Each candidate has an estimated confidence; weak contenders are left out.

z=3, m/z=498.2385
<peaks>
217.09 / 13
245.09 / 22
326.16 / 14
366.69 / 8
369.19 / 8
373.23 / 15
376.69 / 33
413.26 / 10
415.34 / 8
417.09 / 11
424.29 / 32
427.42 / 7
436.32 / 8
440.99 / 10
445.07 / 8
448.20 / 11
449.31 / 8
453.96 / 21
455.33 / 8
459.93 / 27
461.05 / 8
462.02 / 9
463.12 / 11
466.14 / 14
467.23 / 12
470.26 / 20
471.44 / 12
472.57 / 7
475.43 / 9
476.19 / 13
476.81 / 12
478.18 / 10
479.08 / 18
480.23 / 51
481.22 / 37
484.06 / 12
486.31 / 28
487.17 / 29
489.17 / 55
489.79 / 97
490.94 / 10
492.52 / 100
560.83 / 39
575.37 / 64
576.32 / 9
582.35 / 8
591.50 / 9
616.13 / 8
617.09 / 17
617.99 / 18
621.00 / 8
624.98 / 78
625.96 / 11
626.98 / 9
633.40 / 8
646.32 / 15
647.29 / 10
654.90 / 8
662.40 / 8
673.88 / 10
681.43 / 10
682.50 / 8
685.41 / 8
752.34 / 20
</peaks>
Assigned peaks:
217.09  a2
245.09  b2
326.16  b3-H2O
366.69  b6 2+
373.23  y3
415.34  b7-H2O 2+
424.29  b7 2+
459.93  b8 2+ or y12 3+
470.26  y4-H2O
492.52  precursor-H2O 3+
560.83  b10 2+
575.37  y5
576.32  y5 isotope
624.98  y11 2+
646.32  y6
673.88  b12 2+
Ranked matches:
1. DEVHHNDASDLLK (99%)
Monoisotopic mass: 1491.6954 Da | Error: -1.1 ppm | Matched intensity: 38% | Bond coverage: 6 of 12 | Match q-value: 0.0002 | Precursor neutral mass: 1491.694 Da | Specificity: one end was not made by the enzyme

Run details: Recorded for this sample: run type: standard; material: synthetic tryptic peptide pool. How were the spectra acquired? On Orbitrap Fusion ETD, using CID. Fragment masses are of low resolution, good to about 0.5 m/z. Sample: chemically synthesised peptides.